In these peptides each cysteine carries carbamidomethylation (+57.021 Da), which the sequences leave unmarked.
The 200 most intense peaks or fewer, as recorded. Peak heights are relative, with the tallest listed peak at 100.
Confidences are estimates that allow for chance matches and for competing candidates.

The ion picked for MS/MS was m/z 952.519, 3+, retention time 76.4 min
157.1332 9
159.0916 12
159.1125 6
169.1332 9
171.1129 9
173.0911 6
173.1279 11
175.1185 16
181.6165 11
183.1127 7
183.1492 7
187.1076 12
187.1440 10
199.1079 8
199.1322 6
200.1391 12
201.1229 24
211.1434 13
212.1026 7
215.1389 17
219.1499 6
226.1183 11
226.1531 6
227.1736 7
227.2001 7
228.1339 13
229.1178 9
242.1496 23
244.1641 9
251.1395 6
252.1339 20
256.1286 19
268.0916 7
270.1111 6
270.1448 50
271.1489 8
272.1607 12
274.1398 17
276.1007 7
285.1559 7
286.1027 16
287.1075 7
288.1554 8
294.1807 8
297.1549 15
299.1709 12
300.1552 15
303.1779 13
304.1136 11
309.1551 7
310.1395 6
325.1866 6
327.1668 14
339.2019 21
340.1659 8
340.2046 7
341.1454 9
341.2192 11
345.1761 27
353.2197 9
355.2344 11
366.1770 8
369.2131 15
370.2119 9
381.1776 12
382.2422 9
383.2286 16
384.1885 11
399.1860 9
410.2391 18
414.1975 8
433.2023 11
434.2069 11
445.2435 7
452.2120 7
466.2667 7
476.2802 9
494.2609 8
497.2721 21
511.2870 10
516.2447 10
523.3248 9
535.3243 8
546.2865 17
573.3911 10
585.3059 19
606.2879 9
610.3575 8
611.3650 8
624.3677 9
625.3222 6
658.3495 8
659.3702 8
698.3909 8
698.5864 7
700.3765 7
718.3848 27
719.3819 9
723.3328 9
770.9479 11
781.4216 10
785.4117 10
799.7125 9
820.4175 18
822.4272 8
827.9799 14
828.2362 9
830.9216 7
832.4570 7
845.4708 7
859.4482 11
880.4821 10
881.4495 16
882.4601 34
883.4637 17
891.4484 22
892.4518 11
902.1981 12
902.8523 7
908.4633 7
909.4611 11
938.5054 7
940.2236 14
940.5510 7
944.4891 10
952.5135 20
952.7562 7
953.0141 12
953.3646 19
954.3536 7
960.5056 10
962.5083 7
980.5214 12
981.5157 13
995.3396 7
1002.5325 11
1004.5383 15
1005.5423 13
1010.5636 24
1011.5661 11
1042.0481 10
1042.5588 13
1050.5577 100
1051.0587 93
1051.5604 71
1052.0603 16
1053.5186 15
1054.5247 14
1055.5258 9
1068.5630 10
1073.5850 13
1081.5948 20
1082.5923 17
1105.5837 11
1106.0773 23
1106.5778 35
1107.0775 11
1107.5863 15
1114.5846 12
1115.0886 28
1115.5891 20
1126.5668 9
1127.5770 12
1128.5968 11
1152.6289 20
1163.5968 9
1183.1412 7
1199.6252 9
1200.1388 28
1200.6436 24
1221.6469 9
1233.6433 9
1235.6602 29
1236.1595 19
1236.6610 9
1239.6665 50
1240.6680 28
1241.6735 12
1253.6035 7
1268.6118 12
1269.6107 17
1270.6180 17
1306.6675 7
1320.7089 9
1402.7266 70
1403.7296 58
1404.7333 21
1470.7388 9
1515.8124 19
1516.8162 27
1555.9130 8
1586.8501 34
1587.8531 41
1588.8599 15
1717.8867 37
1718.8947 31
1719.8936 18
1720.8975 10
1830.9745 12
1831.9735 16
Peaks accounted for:
y20(2+): 1050.56
y20(2+) isotope: 1051.06
y20(2+) 2nd isotope: 1051.56
y13: 1402.73
y13 isotope: 1403.73
y12: 1239.67
b3-18: 270.14
y15 isotope: 1587.85
y16: 1717.89
y21-17(2+) isotope: 1106.58
y8: 882.46
y15: 1586.85
y16 isotope: 1718.89
y21(2+) isotope: 1115.09
y12 isotope: 1240.67
internal-SSVA: 345.18
y14 isotope: 1516.82
y9: 1010.56
b2: 201.12
internal-AGL: 242.15
y21-17(2+): 1106.08
internal-LQP: 339.20
b6-18: 497.27
y13 2nd isotope: 1404.73
y11: 1152.63
y21(2+) 2nd isotope: 1115.59
precursor(3+): 952.51
y10: 1081.59
internal-PTAIMA: 585.31
y14: 1515.81
internal-SSV-18: 256.13
y16 2nd isotope: 1719.89
y8 isotope: 883.46
internal-SSV: 274.14
y10 isotope: 1082.59
y1: 175.12
y20(2+) 3rd isotope: 1052.06
internal-PTAI: 383.23
y17 isotope: 1831.97
b4-18: 369.21
y15 2nd isotope: 1588.86
y21-17(2+) 3rd isotope: 1107.59
internal-QPT: 327.17
y20-17(2+) isotope: 1042.56
internal-VAG: 228.13
internal-GLQ: 299.17
y17: 1830.97
y21(2+): 1114.58
y12 2nd isotope: 1241.67
y9 isotope: 1011.57
y21-17(2+) 2nd isotope: 1107.08
internal-VAGL: 341.22
y16(2+): 859.45
a2: 173.13
y21-18(2+): 1105.58
y7: 781.42
y16 3rd isotope: 1720.90
y15-17(2+): 785.41
y20-17(2+): 1042.05
y12-18: 1221.65
b7-18: 610.36
b3-18 isotope: 271.15
b3: 288.16
internal-QPT-18: 309.16
internal-LQP isotope: 340.20
b2-18: 183.11
y5: 625.32
Peptide candidates:
1. ISSVAGLQPTAIMAIYSAAKTGVTTFTR [99%]
Modifications: none
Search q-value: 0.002
From protein: Fat body protein 2 (Dmel\CG4842, Q9VV47)
Residues: 135-162
Species: Drosophila melanogaster
Termini: one end was not made by the enzyme

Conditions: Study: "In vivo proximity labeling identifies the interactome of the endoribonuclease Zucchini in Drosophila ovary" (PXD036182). The sample material stems from Drosophila melanogaster. TurboID proximity labeling in Drosophila ovaries was used to map the proximal proteome of the piRNA biogenesis endoribonuclease Zucchini (Zuc). Biotinylated peptides from ovaries expressing Zuc-TurboID were compared with a control TurboID construct, here a nuclear export signal (NES) TurboID. Experimental condition: material: ovary; genotype: transgenic Zucchini-TurboID; treatment: bait: Zucchini-TurboID; extract: streptavidin-enriched biotinylated peptides. Proteins were digested with trypsin. Mass spectrometer Orbitrap Eclipse, fragmentation HCD.